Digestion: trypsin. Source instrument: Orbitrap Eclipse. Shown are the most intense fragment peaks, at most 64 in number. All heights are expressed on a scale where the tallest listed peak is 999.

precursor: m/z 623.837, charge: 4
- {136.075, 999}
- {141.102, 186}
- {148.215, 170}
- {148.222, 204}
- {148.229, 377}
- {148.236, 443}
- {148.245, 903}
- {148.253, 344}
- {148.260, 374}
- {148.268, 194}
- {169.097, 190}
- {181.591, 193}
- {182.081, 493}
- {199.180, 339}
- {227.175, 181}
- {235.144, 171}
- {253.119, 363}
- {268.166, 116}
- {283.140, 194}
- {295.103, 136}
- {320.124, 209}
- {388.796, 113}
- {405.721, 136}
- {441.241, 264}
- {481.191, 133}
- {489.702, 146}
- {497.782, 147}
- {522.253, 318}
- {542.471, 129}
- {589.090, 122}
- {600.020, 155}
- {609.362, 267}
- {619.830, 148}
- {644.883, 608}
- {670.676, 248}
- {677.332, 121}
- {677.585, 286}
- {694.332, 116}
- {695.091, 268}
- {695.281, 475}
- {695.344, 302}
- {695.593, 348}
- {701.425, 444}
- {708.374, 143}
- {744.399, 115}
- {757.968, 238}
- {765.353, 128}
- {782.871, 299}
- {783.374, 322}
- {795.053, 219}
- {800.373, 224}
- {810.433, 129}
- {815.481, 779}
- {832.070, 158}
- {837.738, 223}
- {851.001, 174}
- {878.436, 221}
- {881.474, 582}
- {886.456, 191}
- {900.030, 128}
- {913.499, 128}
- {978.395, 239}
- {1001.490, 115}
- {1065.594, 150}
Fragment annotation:
609.36,y11 2+
644.88,y12 2+ +A
701.43,y13 2+ +L
757.97,y14 2+ +L
815.48,y15 2+ +D
851.00,y16 2+ +A
600.02,y17 3+ +P
695.28,b6
978.40,b9 +PAD
1001.49,b19-NH3 2+
235.14,a2
283.14,int(NPA)
136.08,immonium Y
Ranked matches:
1. YVM[+15.9949]GNNPADLLAVDSRTGKLTLK (fairly high, 90%)
Calculated monoisotopic mass: 2491.3105 Da; Explained intensity: 29%; Cleavages seen: 7 of 22; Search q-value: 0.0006; Protein: Desmoglein-1 (DSG1, Q02413); Location: 423-445; Taxon: Homo sapiens